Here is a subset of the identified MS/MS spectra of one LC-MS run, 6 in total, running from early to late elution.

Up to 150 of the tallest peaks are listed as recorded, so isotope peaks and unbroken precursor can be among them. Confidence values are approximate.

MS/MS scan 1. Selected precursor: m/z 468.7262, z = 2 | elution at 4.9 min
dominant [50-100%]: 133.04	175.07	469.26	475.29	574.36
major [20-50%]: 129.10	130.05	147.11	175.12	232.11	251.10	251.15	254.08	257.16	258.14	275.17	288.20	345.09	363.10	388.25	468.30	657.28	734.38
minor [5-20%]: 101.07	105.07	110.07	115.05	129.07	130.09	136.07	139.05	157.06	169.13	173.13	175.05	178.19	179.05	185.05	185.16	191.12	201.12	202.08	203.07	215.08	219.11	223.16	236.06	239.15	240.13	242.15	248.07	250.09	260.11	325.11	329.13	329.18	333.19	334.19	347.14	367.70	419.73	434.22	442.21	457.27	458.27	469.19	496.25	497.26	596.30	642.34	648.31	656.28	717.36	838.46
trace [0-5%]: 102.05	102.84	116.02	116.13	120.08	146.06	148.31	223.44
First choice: DSC(+57.02)VSLQK
Conf.: confident
Other possibilities: none found
PTMs: carbamidomethylation on C3
Bonds covered: 6 of 7
Ion assignments: [(101.07, "imm Q"), (129.10, "y1-H2O"), (130.09, "y1-NH3"), (133.04, "imm C(cam)"), (147.11, "y1"), (173.13, "internal SL-CO"), (175.07, "a2"), (185.05, "b2-H2O"), (201.12, "internal SL"), (203.07, "b2"), (232.11, "internal C(+57.02)V-CO"), (242.15, "internal LQ"), (248.07, "internal SC(+57.02)"), (257.16, "y2-H2O"), (258.14, "y2-NH3"), (260.11, "internal C(+57.02)V"), (275.17, "y2"), (329.13, "internal SC(+57.02)V-H2O"), (329.18, "internal SLQ"), (345.09, "b3-H2O"), (347.14, "internal SC(+57.02)V"), (363.10, "b3"), (367.70, "y6^2+"), (388.25, "y3"), (457.27, "y4-H2O"), (475.29, "y4"), (574.36, "y5"), (717.36, "y6-NH3"), (734.38, "y6")]

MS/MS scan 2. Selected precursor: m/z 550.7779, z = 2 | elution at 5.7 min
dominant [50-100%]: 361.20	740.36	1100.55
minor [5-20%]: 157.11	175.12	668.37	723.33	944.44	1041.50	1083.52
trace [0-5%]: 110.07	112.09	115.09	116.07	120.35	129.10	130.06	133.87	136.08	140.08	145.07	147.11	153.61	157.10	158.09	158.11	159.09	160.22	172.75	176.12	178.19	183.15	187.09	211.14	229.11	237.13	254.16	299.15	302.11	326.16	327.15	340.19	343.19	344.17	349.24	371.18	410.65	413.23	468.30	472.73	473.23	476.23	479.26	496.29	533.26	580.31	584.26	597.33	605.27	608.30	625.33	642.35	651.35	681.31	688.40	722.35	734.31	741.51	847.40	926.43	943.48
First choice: RPLEEDWR
Conf.: confident
Other possibilities: none found
PTMs: none
Bonds covered: 7 of 7
Ion assignments: [(112.09, "imm R-NH3"), (157.11, "y1-H2O"), (158.09, "y1-NH3"), (159.09, "imm W"), (175.12, "y1"), (176.12, "y1 isotope"), (183.15, "internal PL-CO"), (211.14, "internal PL"), (237.13, "b2-NH3"), (254.16, "b2"), (340.19, "internal PLE"), (343.19, "y2-H2O"), (344.17, "y2-NH3"), (349.24, "b3-H2O"), (361.20, "y2"), (472.73, "y7^2+"), (473.23, "y7^2+ isotope"), (476.23, "y3"), (479.26, "b4-NH3"), (496.29, "b4"), (584.26, "internal PLEED"), (597.33, "a5"), (605.27, "y4"), (608.30, "b5-NH3"), (625.33, "b5"), (722.35, "b6-H2O"), (723.33, "b6-NH3"), (734.31, "y5"), (740.36, "b6"), (847.40, "y6"), (926.43, "b7"), (944.44, "y7"), (1100.55, "prec")]

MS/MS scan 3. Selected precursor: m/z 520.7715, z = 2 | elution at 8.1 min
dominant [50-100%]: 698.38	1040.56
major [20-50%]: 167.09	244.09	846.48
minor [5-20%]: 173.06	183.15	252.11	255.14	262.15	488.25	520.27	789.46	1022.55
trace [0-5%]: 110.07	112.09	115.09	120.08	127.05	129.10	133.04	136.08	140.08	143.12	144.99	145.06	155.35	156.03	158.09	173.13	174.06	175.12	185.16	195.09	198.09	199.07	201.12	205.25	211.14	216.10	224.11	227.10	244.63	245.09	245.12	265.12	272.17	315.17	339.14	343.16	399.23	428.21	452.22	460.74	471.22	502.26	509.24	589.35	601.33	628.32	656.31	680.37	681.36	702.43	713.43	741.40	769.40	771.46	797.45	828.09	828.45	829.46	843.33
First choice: DGAVPLPESR
Conf.: confident
Other possibilities: none found
PTMs: none
Bonds covered: 7 of 9
Ion assignments: [(112.09, "imm R-NH3"), (145.06, "a2"), (158.09, "y1-NH3"), (173.06, "b2"), (174.06, "b2 isotope"), (175.12, "y1"), (183.15, "internal PL-CO"), (211.14, "internal PL"), (216.10, "a3"), (227.10, "internal PE"), (244.09, "b3"), (245.09, "b3 isotope"), (245.12, "y2-NH3"), (262.15, "y2"), (315.17, "a4"), (343.16, "b4"), (399.23, "y7^2+"), (471.22, "y4-NH3"), (488.25, "y4"), (601.33, "y5"), (680.37, "y6-H2O"), (681.36, "y6-NH3"), (698.38, "y6"), (797.45, "y7")]

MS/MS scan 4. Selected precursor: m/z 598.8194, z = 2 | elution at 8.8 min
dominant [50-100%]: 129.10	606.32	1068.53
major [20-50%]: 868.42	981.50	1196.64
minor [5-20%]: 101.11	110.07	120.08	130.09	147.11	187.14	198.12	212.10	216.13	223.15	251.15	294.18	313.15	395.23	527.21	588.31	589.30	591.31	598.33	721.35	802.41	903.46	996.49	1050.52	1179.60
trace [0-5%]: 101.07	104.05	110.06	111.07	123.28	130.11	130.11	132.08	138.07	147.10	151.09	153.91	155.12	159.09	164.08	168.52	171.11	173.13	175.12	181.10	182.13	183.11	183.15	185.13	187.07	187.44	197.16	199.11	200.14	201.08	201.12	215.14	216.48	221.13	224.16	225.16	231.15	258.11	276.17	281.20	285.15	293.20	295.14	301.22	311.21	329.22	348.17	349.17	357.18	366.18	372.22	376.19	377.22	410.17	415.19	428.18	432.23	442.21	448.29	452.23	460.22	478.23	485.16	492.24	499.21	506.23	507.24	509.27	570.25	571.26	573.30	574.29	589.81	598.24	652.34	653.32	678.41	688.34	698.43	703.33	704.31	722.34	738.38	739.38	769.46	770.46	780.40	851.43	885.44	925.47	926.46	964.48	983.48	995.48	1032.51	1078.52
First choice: KSIFDPNTFK
Conf.: confident
Other possibilities: none found
PTMs: none
Bonds covered: 9 of 9
Ion assignments: [(101.11, "a1"), (120.08, "imm F"), (129.10, "y1-H2O"), (130.09, "y1-NH3"), (130.11, "y1-H2O isotope"), (147.11, "y1"), (173.13, "internal SI-CO"), (183.11, "internal SI-H2O"), (198.12, "b2-H2O"), (199.11, "b2-NH3"), (201.12, "internal SI"), (212.10, "internal PN"), (216.13, "b2"), (294.18, "y2"), (295.14, "internal PNT-H2O"), (301.22, "a3"), (311.21, "b3-H2O"), (313.15, "internal PNT"), (329.22, "b3"), (376.19, "internal IFD"), (377.22, "y3-H2O"), (395.23, "y3"), (428.18, "internal DPNT"), (452.23, "b8^2+"), (460.22, "internal PNTF"), (492.24, "y4-NH3"), (509.27, "y4"), (573.30, "b5-H2O"), (574.29, "b5-NH3"), (588.31, "y5-H2O"), (589.30, "y5-NH3"), (591.31, "b5"), (606.32, "y5"), (703.33, "y6-H2O"), (721.35, "y6"), (802.41, "b7"), (868.42, "y7"), (885.44, "b8-H2O"), (903.46, "b8"), (964.48, "y8-NH3"), (981.50, "y8"), (1032.51, "b9-H2O"), (1050.52, "b9"), (1068.53, "y9")]

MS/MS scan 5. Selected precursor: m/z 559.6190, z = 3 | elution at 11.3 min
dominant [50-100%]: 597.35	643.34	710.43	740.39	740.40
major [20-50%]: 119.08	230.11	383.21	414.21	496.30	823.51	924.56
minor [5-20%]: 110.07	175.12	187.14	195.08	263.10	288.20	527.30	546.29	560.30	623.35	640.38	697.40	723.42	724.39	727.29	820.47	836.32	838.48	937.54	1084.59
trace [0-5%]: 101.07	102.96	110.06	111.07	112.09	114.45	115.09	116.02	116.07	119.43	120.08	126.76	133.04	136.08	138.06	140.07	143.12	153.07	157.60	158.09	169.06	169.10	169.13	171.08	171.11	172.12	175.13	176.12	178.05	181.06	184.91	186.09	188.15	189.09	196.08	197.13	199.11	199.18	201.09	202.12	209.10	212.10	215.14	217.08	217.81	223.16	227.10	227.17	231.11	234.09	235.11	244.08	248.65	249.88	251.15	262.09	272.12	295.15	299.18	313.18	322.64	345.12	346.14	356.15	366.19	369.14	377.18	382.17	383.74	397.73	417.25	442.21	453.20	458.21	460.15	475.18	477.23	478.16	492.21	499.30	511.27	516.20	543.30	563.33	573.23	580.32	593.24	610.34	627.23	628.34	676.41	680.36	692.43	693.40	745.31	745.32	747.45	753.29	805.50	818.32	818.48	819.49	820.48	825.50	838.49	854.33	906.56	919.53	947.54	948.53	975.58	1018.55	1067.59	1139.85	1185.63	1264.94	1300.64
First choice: TQFETC(+57.02)TVLTIAHR
Conf.: confident
Other possibilities: none found
PTMs: carbamidomethylation on C6
Bonds covered: 7 of 13
Ion assignments: [(101.07, "imm Q"), (110.07, "imm H"), (111.07, "imm H isotope"), (112.09, "imm R-NH3"), (120.08, "imm F"), (133.04, "imm C(cam)"), (158.09, "y1-NH3"), (175.12, "y1"), (176.12, "y1 isotope"), (202.12, "a2"), (212.10, "b2-H2O"), (230.11, "b2"), (231.11, "b2 isotope"), (248.65, "y4^2+"), (295.15, "y2-NH3"), (299.18, "y5^2+"), (366.19, "y3-NH3"), (377.18, "b3"), (383.21, "y3"), (496.30, "y4"), (580.32, "y5-NH3"), (597.35, "y5"), (693.40, "y6-NH3"), (710.43, "y6")]

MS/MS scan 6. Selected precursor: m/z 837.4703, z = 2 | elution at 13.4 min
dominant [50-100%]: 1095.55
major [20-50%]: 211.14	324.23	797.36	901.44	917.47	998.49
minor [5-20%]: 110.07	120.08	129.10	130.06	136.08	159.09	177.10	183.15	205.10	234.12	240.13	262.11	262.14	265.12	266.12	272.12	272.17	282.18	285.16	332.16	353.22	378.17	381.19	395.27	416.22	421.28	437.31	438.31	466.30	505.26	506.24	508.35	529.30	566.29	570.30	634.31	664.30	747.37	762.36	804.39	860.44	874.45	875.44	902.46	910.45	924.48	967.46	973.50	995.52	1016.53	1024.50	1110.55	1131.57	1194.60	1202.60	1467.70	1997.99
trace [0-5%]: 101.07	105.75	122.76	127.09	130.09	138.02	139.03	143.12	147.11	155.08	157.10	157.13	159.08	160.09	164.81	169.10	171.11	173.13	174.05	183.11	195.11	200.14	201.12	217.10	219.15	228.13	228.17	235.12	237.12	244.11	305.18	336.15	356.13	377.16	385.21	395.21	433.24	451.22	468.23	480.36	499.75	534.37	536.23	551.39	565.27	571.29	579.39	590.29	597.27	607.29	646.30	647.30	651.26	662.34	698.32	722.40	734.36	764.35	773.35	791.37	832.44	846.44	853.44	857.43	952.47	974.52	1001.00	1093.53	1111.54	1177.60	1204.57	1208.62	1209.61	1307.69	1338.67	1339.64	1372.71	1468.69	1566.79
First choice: AAPLLLPPPPAAMETGK
Conf.: confident
Other possibilities: none found
PTMs: none
Bonds covered: 10 of 16
Ion assignments: [(129.10, "y1-H2O"), (130.09, "y1-NH3"), (147.11, "y1"), (240.13, "b3"), (282.18, "internal APL"), (305.18, "y3"), (324.23, "internal PLL"), (353.22, "b4"), (395.27, "internal APLL"), (416.22, "y4-H2O"), (421.28, "internal LLPP"), (437.31, "internal PLLL"), (438.31, "a5"), (451.22, "y9^2+"), (466.30, "b5"), (468.23, "internal PPAAM"), (499.75, "y10^2+"), (534.37, "internal PLLLP"), (551.39, "a6"), (565.27, "y5"), (579.39, "b6"), (804.39, "y8"), (901.44, "y9"), (998.49, "y10"), (1095.55, "y11"), (1208.62, "y12")]

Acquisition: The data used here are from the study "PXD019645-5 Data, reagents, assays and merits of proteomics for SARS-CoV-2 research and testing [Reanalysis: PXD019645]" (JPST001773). Enzyme used for proteolysis: trypsin. Run on Orbitrap Fusion Lumos.